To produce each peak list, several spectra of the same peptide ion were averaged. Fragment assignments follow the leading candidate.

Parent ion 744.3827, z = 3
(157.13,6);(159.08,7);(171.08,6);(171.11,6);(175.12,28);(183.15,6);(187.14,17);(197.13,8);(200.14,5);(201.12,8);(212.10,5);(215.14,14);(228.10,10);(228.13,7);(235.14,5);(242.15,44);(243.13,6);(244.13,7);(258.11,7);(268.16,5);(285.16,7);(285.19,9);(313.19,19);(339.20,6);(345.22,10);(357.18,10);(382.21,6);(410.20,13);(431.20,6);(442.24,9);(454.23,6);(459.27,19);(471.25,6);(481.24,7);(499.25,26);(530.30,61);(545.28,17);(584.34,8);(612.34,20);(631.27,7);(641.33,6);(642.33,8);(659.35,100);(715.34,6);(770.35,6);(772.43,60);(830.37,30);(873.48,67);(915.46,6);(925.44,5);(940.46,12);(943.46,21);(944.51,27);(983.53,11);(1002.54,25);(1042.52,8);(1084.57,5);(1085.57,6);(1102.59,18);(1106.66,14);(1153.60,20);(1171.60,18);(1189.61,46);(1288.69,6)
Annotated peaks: 175.12 (y1), 345.22 (y3), 459.27 (y4), 530.30 (y5), 659.35 (y6), 772.43 (y7), 873.48 (y8), 1102.59 (y11), 1189.61 (y12), 1288.69 (y13), 242.15 (b3), 313.19 (b4), 499.25 (b6), 612.34 (b7), 715.34 (b8), 830.37 (b9), 943.46 (b10), 1042.52 (b11), 442.24 (y4-NH3), 641.33 (y6-H2O), 642.33 (y6-NH3), 983.53 (y10-H2O), 1084.57 (y11-H2O), 1171.60 (y12-H2O), 410.20 (b5-H2O), 481.24 (b6-H2O), 925.44 (b10-H2O), 285.19 (a4), 471.25 (a6), 584.34 (a7), 915.46 (a10), 159.08 (internal TG), 171.11 (internal GL), 187.14 (internal TL-CO), 197.13 (internal TL-H2O), 215.14 (internal TL), 243.13 (internal LE), 258.11 (internal ADA), 285.16 (internal NGL), 357.18 (internal GLAD), 431.20 (internal CDLV), 1085.57 (y11-H2O M+1)
Shortlist:
1. AGLADAICDLVSTGATLEANGLR, 0.99
Formula: C93H159N27O34S; Monoisotopic mass: 2230.1263 Da; Bond coverage: 16 of 22; Protein match: ATP phosphoribosyltransferase (hisG, P60757); Protein positions: 161-183; Order not fixed by the main ion series: A1-L3, D5-A6, T13-A15, G21-L22

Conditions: Species: Escherichia coli. Fragmentation = HCD.